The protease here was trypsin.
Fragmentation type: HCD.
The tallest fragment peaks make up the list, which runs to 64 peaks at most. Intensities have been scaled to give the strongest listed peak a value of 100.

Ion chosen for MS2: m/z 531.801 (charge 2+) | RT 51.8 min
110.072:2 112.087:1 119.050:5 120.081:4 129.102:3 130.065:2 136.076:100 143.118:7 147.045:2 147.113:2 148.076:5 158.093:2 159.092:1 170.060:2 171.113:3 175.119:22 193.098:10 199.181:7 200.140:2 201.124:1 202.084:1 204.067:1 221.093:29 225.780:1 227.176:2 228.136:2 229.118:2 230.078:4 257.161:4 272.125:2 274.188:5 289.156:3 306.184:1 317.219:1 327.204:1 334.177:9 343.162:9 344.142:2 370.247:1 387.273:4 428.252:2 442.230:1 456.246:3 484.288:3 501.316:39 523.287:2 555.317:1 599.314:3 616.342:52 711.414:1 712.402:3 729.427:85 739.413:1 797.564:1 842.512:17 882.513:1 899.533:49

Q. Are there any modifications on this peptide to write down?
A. No, there is none to report.

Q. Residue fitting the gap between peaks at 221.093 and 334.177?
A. The gap amounts to 113.084; the matching residue is leucine or isoleucine (L/I) at residue mass 113.084.

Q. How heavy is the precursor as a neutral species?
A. Mass (neutral) 1061.587 Da, computed as (m/z − 1.00728) × 2.

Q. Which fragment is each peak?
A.
y1 175.119
y2 274.188
y3 387.273
y4 501.316
y5 616.342
y6 729.427
y7 842.512
y8 899.533
b2 221.093
b3 334.177
y1-NH3 158.093
y2-NH3 257.161
y3-NH3 370.247
y4-NH3 484.288
y5-NH3 599.314
y6-H2O 711.414
y6-NH3 712.402
y8-NH3 882.513
a2 193.098
a3 306.184
precursor-NH3++ 523.287
internal-GI-CO 143.118
internal-GI 171.113
internal-IL-CO 199.181
internal-NL-CO 200.140
internal-LD-CO 201.124
internal-DN-CO 202.084
internal-IL 227.176
internal-NL 228.136
internal-LD 229.118
internal-DN 230.078
internal-NLV 327.204
internal-LDN 343.162
internal-DNLV 442.230
internal-ILDN 456.246
imm. R-NH3 112.087
imm. Y 136.076

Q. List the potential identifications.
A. YGILDNLVR - 0.99